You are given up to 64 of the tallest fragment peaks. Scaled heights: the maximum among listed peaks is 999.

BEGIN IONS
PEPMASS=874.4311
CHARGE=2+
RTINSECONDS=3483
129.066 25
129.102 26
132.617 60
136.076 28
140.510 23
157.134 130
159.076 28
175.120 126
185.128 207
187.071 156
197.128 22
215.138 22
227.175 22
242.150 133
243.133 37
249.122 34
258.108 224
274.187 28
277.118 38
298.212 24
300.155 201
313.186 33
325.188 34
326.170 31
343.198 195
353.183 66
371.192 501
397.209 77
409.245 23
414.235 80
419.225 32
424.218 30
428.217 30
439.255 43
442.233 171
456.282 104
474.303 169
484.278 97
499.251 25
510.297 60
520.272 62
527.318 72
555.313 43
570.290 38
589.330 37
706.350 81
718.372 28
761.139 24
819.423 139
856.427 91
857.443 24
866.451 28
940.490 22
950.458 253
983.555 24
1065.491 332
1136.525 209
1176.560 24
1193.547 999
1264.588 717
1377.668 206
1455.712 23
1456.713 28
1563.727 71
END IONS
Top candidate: LAGELAGADMTEDSIVR
Certainty: confident
Modified residues: none | Error: +1.0 ppm | Bond coverage: 14 of 16 | From protein: Monosaccharide ABC transporter ATP-binding protein, CUT2 family (Pden_4769, A1BBD6) | Residues: 468-484 | Precursor neutral mass: 1746.848 Da | Order taken from the database: L1-A2, S14-I15
Peak identities:
1193.547,y11
1264.588,y12
371.192,b4
1065.491,y9
950.458,y8
258.108,internal-AGE
1136.525,y10
185.128,b2
1377.668,y13
300.155,internal-GEL
343.198,a4
474.303,y4
187.071,internal-GE
819.423,y7
242.150,b3
157.134,a2
175.120,y1
456.282,a5
484.278,b5
527.318,a6
1563.727,y15
353.183,b4-H2O
555.313,b6
589.330,y5
243.133,internal-EL
313.186,internal-LAGA
274.187,y2
159.076,internal-GE-CO
718.372,y6
129.066,internal-AG
215.138,internal-EL-CO

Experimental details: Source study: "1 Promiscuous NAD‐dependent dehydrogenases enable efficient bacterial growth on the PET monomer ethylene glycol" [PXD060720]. The analysed material came from Paracoccus denitrificans SD1. Experimental condition: material: cells. Digestion was done with trypsin. The spectra come from Orbitrap Exploris 480, and fragmentation was by HCD.